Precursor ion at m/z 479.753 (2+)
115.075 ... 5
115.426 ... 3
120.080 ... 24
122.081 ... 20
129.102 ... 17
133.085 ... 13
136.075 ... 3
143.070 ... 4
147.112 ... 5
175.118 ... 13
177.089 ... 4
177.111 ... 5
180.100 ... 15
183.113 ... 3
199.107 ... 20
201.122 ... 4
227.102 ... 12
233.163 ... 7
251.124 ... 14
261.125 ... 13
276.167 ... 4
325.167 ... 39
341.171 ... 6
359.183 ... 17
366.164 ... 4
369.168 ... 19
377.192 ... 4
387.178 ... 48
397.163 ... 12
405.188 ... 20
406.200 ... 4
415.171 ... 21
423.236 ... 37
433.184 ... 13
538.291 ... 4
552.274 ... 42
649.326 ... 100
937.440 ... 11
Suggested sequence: (pyro)-QVVPEFTR
How sure: firm
PTMs: cyclisation to pyroglutamate on the N-terminus; Matched intensity: 48%; Bonds covered: 5 of 7; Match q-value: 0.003; Observed mass: 957.491 Da
Annotation:
m/z 120.080: imm(F)
m/z 175.118: y(1)
m/z 183.113: a(2)
m/z 199.107: int(PE-CO)
m/z 227.102: int(PE)
m/z 276.167: y(2)
m/z 325.167: y(5)++
m/z 423.236: y(3)
m/z 552.274: y(4)
m/z 649.326: y(5)

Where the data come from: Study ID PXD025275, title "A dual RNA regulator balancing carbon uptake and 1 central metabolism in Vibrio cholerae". Species of origin: Vibrio cholerae O1 biovar El Tor str. N16961. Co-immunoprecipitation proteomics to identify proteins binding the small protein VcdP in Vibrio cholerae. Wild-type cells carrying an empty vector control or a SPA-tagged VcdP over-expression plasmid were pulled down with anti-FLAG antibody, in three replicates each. Sample details: material: cell lysate immunoprecipitate; genotype: wild type with SPA-tagged vcdP over-expression plasmid; treatment: anti-FLAG pull-down; medium: LB; time: mid-log phase. The enzyme used for digestion was trypsin. Run on Q Exactive Plus, fragmented with HCD.